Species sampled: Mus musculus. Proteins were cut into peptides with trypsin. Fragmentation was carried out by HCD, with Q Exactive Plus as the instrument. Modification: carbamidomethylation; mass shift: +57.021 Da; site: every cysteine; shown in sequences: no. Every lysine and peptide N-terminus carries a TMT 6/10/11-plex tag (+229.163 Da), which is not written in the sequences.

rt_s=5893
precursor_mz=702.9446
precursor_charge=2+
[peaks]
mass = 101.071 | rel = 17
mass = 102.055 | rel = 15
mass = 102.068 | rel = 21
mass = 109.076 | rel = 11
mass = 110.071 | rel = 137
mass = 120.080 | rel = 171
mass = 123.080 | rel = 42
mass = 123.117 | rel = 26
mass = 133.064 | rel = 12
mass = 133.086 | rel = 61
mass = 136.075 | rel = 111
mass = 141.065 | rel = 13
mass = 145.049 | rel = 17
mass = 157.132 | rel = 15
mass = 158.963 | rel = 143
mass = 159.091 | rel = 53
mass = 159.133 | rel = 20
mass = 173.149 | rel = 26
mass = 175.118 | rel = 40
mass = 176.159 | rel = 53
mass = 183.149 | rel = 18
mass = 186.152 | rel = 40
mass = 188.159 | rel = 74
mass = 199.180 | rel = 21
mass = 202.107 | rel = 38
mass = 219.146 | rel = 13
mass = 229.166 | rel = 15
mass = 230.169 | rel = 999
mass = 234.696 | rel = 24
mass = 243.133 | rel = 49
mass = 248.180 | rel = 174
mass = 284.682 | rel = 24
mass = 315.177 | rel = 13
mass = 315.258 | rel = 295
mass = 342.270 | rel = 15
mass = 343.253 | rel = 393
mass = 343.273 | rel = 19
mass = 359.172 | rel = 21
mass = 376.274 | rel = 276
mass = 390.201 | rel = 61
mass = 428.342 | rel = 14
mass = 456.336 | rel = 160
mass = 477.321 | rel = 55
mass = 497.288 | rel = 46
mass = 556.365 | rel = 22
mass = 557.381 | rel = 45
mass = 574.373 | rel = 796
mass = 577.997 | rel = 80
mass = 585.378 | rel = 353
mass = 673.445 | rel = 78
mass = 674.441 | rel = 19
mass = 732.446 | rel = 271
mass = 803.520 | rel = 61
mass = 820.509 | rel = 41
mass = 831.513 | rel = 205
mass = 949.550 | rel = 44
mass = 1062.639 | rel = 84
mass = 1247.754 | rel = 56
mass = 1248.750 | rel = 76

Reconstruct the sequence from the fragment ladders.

The precursor ion (m/z 702.9446, charge 2+) has a neutral mass of 1403.875 Da.

y ladder, starting at 19.018 for water plus a proton, read from the C-terminus:
y1 376.274: +357.256 = K(+229.16)
y2 477.321: +101.047 = T
y3 574.373: +97.052 = P
y4 673.445: +99.072 = V
y5 820.509: +147.064 = F
y6 949.550: +129.041 = E
y7 1062.639: +113.089 = L/I
From the final y ion to the full peptide (MH+): 342.24 = L/I with the terminal +229.16

In the b series, reading runs from the N-terminus and begins at a proton (1.007):
b1 343.253: +342.246 = L/I with the terminal +229.16
b2 456.336: +113.083 = L/I
b3 585.378: +129.042 = E
b4 732.446: +147.068 = F
b5 831.513: +99.067 = V
What remains between the final b ion and the whole peptide (MH+, less water)? 555.36 = a gap that this step does not resolve

Answer: the peptide is IIEFVPTK, with calculated mass 1403.879 Da. Telling L from I takes more than these masses.

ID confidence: 0.99
Labelled peaks: 102.055 (immonium E), 120.080 (immonium F), 230.169 (whole tag), 243.133 (IE internal), 315.258 (a1+), 343.253 (b1+), 376.274 (y1+), 390.201 (IEF internal), 428.342 (a2+), 456.336 (b2+), 477.321 (y2+), 556.365 (y3-H2O+), 557.381 (a3+), 574.373 (y3+), 585.378 (b3+), 673.445 (y4+), 732.446 (b4+), 803.520 (a5+), 820.509 (y5+), 831.513 (b5+), 949.550 (y6+), 1062.639 (y7+)